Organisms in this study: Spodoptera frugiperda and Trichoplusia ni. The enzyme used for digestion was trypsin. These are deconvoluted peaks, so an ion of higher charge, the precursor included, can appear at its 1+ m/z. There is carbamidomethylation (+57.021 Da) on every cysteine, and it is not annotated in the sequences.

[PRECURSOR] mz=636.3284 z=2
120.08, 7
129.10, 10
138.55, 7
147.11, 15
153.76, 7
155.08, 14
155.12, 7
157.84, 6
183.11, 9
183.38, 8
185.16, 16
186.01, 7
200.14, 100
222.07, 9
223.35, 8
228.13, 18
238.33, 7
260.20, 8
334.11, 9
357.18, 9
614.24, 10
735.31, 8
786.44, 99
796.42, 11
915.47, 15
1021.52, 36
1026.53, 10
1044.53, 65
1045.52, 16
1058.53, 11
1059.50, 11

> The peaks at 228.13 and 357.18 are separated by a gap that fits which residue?
The separation is 129.05, consistent with glutamate (E) at residue mass 129.04.

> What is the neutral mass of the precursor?
Result 1270.642 Da; calc: (m/z − 1.00728) × 2.

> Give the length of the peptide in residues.
11 residues.

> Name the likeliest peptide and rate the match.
{"NIEEPVNDTLK": "confident, 99%"}

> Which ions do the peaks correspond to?
129.10 (y1-H2O); 147.11 (y1); 200.14 (a2); 228.13 (b2); 260.20 (y2); 357.18 (b3); 786.44 (y7); 915.47 (y8); 1026.53 (y9-H2O); 1044.53 (y9)

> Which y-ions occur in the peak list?
y1, y2, y7, y8 and y9.

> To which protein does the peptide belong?
FK506-binding protein 5-like (LOC113492617, A0A7E5VCI8, Trichoplusia ni), residues 30 to 40.

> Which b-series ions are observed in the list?
b2 and b3.

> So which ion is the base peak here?
That's a2 at m/z 200.14, in other words the first 2 residues (NI), charge 1+, minus CO.